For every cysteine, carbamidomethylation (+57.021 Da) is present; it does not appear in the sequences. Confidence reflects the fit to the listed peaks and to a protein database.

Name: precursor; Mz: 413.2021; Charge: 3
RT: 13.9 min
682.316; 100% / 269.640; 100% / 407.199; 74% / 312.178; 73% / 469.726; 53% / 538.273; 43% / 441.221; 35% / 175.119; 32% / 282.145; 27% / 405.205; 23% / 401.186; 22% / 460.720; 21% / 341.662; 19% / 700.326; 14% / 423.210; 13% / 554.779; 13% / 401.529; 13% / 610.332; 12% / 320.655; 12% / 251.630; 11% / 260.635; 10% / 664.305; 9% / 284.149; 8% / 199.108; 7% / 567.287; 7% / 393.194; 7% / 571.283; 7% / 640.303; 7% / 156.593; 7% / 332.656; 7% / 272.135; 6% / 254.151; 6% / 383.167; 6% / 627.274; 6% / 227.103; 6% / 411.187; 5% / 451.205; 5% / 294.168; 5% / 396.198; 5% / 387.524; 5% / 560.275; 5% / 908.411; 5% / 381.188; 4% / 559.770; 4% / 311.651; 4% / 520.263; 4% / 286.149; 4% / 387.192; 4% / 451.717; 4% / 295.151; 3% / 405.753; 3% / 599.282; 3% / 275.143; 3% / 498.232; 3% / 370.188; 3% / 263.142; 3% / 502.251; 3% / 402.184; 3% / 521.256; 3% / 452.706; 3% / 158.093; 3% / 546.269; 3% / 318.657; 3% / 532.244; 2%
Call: (ac)-EKERDPEHR, probability 99%
Modified residues: acetylation on the N-terminus
Formula: C50H80N18O19
Calculated monoisotopic mass: 1236.5847 Da
Precursor error: -0.2 ppm
Matched intensity: 78%
Protein match: Vitamin K epoxide reductase complex subunit 1-like protein 1 (VKORC1L1, Q8N0U8)
Species: Homo sapiens
Precursor neutral mass: 1236.584 Da
Order not shown by the fragments: E1-K2, R4-D5
Interpreted peaks:
682.316; 100% [b5-H2O] / 269.640; 100% [y4++] / 407.199; 74% [parent-H2O+++] / 312.178; 73% [y2] / 469.726; 53% [y7++] / 538.273; 43% [y4] / 441.221; 35% [y3] / 175.119; 32% [y1] / 282.145; 27% [b2-H2O] / 405.205; 23% [y6++] / 401.186; 22% [unknown] / 460.720; 21% [y7-H2O++] / 341.662; 19% [b5-H2O++] / 700.326; 14% [b5] / 423.210; 13% [y3-H2O] / 554.779; 13% [unknown] / 401.529; 13% [unknown] / 610.332; 12% [unknown] / 320.655; 12% [unknown] / 251.630; 11% [unknown] / 260.635; 10% [y4-H2O++] / 664.305; 9% [unknown] / 284.149; 8% [b4-H2O++] / 199.108; 7% [internal-PE-CO] / 567.287; 7% [b4-H2O] / 393.194; 7% [unknown] / 571.283; 7% [unknown] / 640.303; 7% [unknown] / 156.593; 7% [y2++] / 332.656; 7% [unknown] / 272.135; 6% [internal-RD] / 254.151; 6% [unknown] / 383.167; 6% [unknown] / 627.274; 6% [unknown] / 227.103; 6% [internal-PE] / 411.187; 5% [b3-H2O] / 451.205; 5% [unknown] / 294.168; 5% [y2-H2O] / 396.198; 5% [y6-H2O++] / 387.524; 5% [unknown] / 560.275; 5% [unknown] / 908.411; 5% [b7-H2O] / 381.188; 4% [unknown] / 559.770; 4% [unknown] / 311.651; 4% [unknown] / 520.263; 4% [y4-H2O] / 286.149; 4% [internal-ER] / 387.192; 4% [unknown] / 451.717; 4% [unknown] / 295.151; 3% [y2-NH3] / 405.753; 3% [unknown] / 599.282; 3% [unknown] / 275.143; 3% [unknown] / 498.232; 3% [internal-ERDP] / 370.188; 3% [unknown] / 263.142; 3% [unknown] / 502.251; 3% [unknown] / 402.184; 3% [unknown] / 521.256; 3% [unknown] / 452.706; 3% [unknown] / 158.093; 3% [y1-NH3] / 546.269; 3% [unknown] / 318.657; 3% [unknown] / 532.244; 2% [b8++]

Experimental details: The sample originates from Homo sapiens. Sample details: run type: fraction series; strain: Jurkat; material: cell lysate; extract: ubiquitinated peptides (COFRADIC enrichment); method: Q Exactive. The enzyme used for digestion was trypsin. Ion dissociation was performed by HCD.